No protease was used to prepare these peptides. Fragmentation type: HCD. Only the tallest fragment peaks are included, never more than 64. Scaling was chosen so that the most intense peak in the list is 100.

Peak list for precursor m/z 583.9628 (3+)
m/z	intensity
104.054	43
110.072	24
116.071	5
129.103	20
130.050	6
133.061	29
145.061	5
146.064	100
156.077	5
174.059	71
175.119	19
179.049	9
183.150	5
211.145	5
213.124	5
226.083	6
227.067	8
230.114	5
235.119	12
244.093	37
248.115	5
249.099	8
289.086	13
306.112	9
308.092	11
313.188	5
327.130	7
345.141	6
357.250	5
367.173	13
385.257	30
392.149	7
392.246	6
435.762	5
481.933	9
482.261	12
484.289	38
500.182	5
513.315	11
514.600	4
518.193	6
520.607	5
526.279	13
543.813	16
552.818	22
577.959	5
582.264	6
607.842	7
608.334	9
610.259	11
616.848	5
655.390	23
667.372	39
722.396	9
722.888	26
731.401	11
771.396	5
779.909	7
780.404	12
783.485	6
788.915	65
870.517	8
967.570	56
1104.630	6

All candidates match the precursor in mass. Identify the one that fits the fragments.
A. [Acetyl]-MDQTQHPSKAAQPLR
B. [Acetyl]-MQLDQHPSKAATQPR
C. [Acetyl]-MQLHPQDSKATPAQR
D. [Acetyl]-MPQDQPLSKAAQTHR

A - [Acetyl]-MDQTQHPSKAAQPLR. Totals of matched b and y ions: 19 for A, 3 for B, 3 for C and 3 for D.

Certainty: near certain
Matched peaks:
104.054  Imm-M
110.072  Imm-H
146.064  a1
174.059  b1
175.119  y1
183.150  int PL-CO
211.145  int PL
230.114  int QT
235.119  int HP
244.093  int DQ
289.086  b2
313.188  int PSK
327.130  int DQT-H2O
345.141  int DQT
367.173  int TQH
385.257  y3
392.246  y7 2+
435.762  y8 2+
484.289  y9 2+
500.182  b4-H2O
513.315  y4
518.193  b4
526.279  y14 3+
543.813  y10-H2O 2+
552.818  y10 2+
577.959  prec-H2O 3+
607.842  y11-H2O 2+
608.334  y11-NH3 2+
616.848  y11 2+
655.390  y6
667.372  y12 2+
722.396  y13-H2O 2+
722.888  y13-NH3 2+
731.401  y13 2+
779.909  y14-H2O 2+
780.404  y14-NH3 2+
783.485  y7
788.915  y14 2+
870.517  y8
967.570  y9
1104.630  y10